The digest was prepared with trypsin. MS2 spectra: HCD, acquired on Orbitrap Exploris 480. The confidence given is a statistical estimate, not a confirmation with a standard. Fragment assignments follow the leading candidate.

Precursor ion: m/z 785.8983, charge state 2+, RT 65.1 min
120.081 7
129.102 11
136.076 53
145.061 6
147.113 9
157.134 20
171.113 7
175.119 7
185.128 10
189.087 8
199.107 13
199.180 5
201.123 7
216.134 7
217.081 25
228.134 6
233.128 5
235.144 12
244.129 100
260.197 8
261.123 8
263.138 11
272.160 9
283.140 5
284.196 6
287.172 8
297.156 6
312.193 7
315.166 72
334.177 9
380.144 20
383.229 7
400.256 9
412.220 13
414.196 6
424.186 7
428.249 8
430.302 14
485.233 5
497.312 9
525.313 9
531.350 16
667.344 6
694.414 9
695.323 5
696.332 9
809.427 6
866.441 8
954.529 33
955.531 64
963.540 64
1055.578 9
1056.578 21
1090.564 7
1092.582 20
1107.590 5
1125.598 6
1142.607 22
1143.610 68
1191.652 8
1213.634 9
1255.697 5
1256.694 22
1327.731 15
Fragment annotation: 120.08 imm F; 136.08 imm Y; 175.12 y1; 189.09 a2; 217.08 b2; 283.14 PGQ internal; 380.14 b3; 963.54 y8; 1092.58 y9; 1191.65 y10
Suggested sequence: SEYVEPGQIFVFR
ID confidence: 0.90
Mods: none
Formula: C74H107N17O21
Theoretical neutral mass: 1569.7827 Da
Error: -0.4 ppm
Matched intensity: 22%
Cleavages seen: 5 of 12
Precursor neutral mass: 1569.782 Da
Stretches of unproven order: S1-E2, P6-F12